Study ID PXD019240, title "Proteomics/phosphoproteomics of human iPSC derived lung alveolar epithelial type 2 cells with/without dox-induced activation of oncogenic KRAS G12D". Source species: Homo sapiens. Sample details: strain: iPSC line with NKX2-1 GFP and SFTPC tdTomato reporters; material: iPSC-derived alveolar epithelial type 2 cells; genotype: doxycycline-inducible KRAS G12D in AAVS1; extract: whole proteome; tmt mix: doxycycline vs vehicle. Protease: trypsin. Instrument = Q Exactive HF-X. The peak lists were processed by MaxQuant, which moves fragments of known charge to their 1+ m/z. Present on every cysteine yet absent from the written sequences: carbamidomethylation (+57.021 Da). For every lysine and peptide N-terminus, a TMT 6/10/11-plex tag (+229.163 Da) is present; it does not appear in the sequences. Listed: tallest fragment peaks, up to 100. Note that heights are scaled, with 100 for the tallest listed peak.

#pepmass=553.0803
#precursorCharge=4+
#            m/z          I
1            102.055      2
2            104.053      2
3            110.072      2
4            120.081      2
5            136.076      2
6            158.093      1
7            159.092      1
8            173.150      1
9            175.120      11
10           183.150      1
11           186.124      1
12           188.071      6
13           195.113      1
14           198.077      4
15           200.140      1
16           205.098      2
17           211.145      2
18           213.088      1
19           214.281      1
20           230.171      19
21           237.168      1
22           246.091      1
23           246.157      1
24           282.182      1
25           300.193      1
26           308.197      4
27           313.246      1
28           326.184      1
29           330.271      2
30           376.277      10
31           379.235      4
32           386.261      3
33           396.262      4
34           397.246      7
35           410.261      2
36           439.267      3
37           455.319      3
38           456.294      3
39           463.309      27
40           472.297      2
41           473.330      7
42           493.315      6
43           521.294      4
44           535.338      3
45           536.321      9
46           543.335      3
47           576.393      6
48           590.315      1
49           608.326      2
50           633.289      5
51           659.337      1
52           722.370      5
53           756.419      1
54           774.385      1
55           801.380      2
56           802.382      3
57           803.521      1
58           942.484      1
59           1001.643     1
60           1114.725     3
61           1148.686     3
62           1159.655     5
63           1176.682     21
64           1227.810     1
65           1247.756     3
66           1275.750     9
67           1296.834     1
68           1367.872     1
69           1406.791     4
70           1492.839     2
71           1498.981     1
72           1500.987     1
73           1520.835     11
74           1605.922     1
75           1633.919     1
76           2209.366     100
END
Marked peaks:
104.053: imm(M)
136.076: imm(Y)
230.171: whole tag
376.277: y1
463.309: y2
521.294: b2
576.393: y3
590.315: b3-H2O
608.326: b3
722.370: b4
803.521: y5
1148.686: a6
1159.655: b6-NH3
1176.682: b6
1247.756: a7
1275.750: b7
1406.791: b8
1492.839: a9
1520.835: b9
1605.922: a10
1633.919: b10
Match: YQSNPKVMNLISK
Estimated probability: 99%
PTMs: only the fixed ones
Molecular formula: C91[13C]12H172N21[15N]3O26S
Precursor error: +0.5 ppm
Matched intensity: 36%
Cleavages seen: 10 of 12
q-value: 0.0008